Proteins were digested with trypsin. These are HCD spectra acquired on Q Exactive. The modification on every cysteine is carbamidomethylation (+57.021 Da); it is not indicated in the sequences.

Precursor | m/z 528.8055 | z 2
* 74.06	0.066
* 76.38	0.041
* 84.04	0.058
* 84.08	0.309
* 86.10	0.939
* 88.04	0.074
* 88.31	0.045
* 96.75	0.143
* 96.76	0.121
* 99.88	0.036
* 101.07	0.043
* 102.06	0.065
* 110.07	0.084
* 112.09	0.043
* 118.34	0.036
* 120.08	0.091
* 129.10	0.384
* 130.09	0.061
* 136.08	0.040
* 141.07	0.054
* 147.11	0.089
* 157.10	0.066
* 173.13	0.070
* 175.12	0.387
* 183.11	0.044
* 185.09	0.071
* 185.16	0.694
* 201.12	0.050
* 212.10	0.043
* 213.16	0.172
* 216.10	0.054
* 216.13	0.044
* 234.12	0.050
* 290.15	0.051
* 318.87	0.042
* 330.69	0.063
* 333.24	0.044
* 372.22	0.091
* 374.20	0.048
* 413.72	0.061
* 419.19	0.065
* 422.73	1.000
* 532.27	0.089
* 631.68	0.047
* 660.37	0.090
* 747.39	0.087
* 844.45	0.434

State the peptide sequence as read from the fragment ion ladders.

A precursor at m/z 528.8055 with charge 2+ means a neutral mass of 1055.596 Da.

The y ladder begins at 19.018 (water plus a proton) and is read from the C-terminus:
y1 175.12: +156.10 = R
y2 290.15: +115.03 = D
y3 419.19: +129.04 = E
y4 532.27: +113.08 = L/I
y5 660.37: +128.10 = K
y6 747.39: +87.02 = S
y7 844.45: +97.06 = P
From the last y ion up to MH+: 212.15 = a gap that may be L/I + V (this step gives no order)

These singly charged ions give only part of the sequence: {212.15}PSKLEDR. L = Leu or Ile.

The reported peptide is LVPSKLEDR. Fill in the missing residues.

212.15: LV, 212.152 by calculation
Peptide mass: 1055.598 Da (calculated).

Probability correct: 99%
Fragment ions: y7 2+ (422.73); imm(L/I) (86.10); a2 (185.16); y7 (844.45); y1 (175.12); imm(K-NH3) (84.08); b2 (213.16); y5 (660.37); y4 (532.27); y6 (747.39); imm(D) (88.04); internal-PS (185.09); internal-PS-CO (157.10); imm(E) (102.06); y3 (419.19); y5 2+ (330.69); y7-H2O 2+ (413.72); imm(E-H2O) (84.04); y2 (290.15); y6 2+ (374.20); internal-SK (216.13); imm(R-NH3) (112.09)